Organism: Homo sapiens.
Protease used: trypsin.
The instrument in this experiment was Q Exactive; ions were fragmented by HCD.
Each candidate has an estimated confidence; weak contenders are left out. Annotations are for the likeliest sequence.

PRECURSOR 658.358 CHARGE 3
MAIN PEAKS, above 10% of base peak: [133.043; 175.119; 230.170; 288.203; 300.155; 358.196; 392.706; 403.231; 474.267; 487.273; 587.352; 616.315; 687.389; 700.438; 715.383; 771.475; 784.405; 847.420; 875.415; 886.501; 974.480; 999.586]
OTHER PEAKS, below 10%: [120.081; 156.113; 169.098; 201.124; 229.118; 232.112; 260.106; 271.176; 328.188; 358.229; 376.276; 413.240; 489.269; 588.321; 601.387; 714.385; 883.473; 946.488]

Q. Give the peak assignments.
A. 133.04 (imm. C(cam)), 175.12 (y1), 201.12 (internal-EV-28), 229.12 (internal-EV), 230.17 (cleaved tag), 232.11 (internal-VC[Carbamidomethyl]-28), 260.11 (internal-VC[Carbamidomethyl]), 271.18 (y2-17), 288.20 (y2), 300.16 (internal-IDA), 328.19 (internal-VID), 358.23 (b1), 403.23 (y3), 413.24 (internal-IDAL), 474.27 (y4), 487.27 (b2), 587.35 (y5), 588.32 (a3), 616.32 (b3), 687.39 (a4), 700.44 (y6), 715.38 (b4), 771.48 (y7), 847.42 (a5), 875.42 (b5), 886.50 (y8), 946.49 (a6), 974.48 (b6), 999.59 (y9)

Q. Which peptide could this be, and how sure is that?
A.
- [TMT6plex]-QEEVC[Carbamidomethyl]VIDALLADIR: high, 99%

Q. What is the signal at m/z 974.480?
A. Identity of m/z 974.480: b6 - the first 6 residues (QEEVCV), charge 1+.